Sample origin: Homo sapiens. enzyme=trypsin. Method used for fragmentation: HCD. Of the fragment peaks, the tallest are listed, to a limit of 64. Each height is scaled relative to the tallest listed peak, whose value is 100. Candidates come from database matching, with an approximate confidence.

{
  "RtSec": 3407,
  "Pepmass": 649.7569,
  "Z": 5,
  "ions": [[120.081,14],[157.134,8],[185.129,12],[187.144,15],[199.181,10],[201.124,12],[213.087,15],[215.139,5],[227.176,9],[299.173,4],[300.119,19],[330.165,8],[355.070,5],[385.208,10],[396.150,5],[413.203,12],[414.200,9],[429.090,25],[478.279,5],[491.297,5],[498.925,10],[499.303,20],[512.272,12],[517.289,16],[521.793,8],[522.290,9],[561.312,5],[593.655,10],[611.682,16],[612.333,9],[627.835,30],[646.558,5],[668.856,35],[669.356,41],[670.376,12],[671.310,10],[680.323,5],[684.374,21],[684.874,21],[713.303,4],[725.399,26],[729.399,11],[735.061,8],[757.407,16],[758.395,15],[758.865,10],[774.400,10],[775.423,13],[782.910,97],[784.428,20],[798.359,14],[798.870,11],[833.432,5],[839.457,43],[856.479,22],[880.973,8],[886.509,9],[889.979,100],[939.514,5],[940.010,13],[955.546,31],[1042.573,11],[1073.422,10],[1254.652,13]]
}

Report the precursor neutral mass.
3243.748 Da, found by subtracting 1.00728 from the m/z and multiplying the difference by 5.

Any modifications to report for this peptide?
None to report.

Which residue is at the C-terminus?
Arginine, symbol R.

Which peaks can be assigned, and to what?
499.303  y4
561.312  y9^2
668.856  y11^2
725.399  y12^2
782.910  y13^2
839.457  y14^2
889.979  y15^2
593.655  y15^3
939.514  y16^2
735.061  y19^3
185.129  b2
757.407  b7
856.479  b8
955.546  b9
478.279  b9^2
1042.573  b10
521.793  b10^2
1254.652  b12
627.835  b12^2
684.374  b13^2
784.428  b15^2
774.400  y13-NH3^2
880.973  y15-H2O^2
775.423  b15-H2O^2
157.134  a2
187.144  internal-TI-CO
201.124  internal-TV
213.087  internal-PD
215.139  internal-TI
300.119  internal-SPD
330.165  internal-TID
413.203  internal-SPDI
120.081  F immonium
522.290  b10^2 M+1
669.356  y11^2 M+1
684.874  b13^2 M+1

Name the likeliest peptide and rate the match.
#1 IAEDKTVVVSPDIVTIDLNTFEFAKPVQR (0.99)